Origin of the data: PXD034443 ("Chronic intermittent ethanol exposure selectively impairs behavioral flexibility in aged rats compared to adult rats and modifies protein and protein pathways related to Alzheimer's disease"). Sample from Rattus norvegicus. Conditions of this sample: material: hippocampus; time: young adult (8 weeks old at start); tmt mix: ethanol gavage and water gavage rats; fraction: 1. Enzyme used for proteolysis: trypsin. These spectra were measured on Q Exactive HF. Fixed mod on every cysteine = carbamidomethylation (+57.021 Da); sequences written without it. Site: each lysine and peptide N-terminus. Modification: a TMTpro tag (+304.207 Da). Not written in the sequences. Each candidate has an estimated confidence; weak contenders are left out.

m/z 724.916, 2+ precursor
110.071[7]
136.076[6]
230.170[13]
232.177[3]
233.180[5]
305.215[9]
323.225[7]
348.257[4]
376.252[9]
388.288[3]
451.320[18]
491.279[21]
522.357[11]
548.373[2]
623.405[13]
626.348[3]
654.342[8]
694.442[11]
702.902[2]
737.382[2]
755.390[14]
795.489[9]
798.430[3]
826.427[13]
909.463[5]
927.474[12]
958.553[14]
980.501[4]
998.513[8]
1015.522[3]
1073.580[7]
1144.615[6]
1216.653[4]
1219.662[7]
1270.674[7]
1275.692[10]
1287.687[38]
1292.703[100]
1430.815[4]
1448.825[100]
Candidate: ADYTATAK, very high
Elemental formula: C52[13C]14H107N11[15N]4O20
Calculated monoisotopic mass: 1447.8168 Da
Share of listed intensity explained: 58%
Protein match: Neural proliferation differentiation and control protein 1 (Npdc1, F7EWX9)
Location: 224-231
Interpreted peaks: 136.08 (imm. Y), 305.22 (whole tag), 348.26 (a1), 376.25 (b1), 451.32 (y1), 491.28 (b2), 522.36 (y2), 623.41 (y3), 626.35 (a3), 654.34 (b3), 694.44 (y4), 737.38 (b4-H2O), 755.39 (b4), 795.49 (y5), 798.43 (a5), 826.43 (b5), 909.46 (b6-H2O), 927.47 (b6), 958.55 (y6), 980.50 (b7-H2O), 998.51 (b7), 1073.58 (y7), 1448.83 (precursor)